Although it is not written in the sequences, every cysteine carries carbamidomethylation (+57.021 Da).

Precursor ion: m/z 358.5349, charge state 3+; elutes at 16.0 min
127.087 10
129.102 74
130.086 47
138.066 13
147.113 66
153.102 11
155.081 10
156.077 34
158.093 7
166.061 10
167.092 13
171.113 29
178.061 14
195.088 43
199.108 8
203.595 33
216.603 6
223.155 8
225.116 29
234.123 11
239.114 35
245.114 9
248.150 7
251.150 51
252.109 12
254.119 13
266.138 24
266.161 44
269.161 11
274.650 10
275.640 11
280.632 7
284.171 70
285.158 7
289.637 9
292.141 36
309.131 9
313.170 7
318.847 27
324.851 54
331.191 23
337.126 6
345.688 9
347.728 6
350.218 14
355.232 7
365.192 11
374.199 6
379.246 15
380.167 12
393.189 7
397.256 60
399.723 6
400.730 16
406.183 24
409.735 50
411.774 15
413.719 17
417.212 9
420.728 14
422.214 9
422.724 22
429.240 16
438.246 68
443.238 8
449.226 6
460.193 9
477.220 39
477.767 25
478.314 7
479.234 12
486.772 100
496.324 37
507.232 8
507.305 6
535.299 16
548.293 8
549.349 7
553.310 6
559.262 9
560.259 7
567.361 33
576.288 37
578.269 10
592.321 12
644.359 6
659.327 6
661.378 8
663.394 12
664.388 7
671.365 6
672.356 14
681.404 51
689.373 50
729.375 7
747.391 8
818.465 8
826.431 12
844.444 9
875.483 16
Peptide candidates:
- TPGHNAVLHK [99%]
Mods: none
Calculated mass: 1072.5778 Da
Precursor mass error: +4.7 ppm
Explained intensity: 56%
Protein match: [histone H3]-lysine(4) N-trimethyltransferase (LOC113503142, A0A7E5WK94)
Location: 9-18
Fragment ions:
129.102,y1-H2O
130.086,y1-NH3
147.113,y1
171.113,a2
199.108,b2
245.114,b5-H2O²⁺
254.119,b5²⁺
266.161,y2-H2O
280.632,b6-H2O²⁺
284.171,y2
285.158,NAV internal
289.637,b6²⁺
292.141,PGH internal
309.131,GHN internal
324.851,y9³⁺
350.218,VLH internal
365.192,a4
379.246,y3-H2O
380.167,GHNA internal
393.189,b4
397.256,y3
406.183,PGHN internal
409.735,y7²⁺
422.214,HNAV internal
438.246,y8²⁺
477.220,PGHNA internal
478.314,y4-H2O
479.234,a5
486.772,y9²⁺
496.324,y4
507.232,b5
560.259,b6-H2O
567.361,y5
576.288,PGHNAV internal
578.269,b6
659.327,b7-H2O
681.404,y6
818.465,y7
875.483,y8

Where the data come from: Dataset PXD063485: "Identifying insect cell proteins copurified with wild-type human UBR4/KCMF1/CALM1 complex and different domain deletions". The specimen is from Trichoplusia ni. Conditions of this sample: strain: High Five cells; material: purified recombinant human UBR4/KCMF1/CALM1 complex with copurified insect proteins; extract: HisTrap affinity and size-exclusion purification. Digestion: trypsin. Acquisition: HCD on Orbitrap Exploris 480.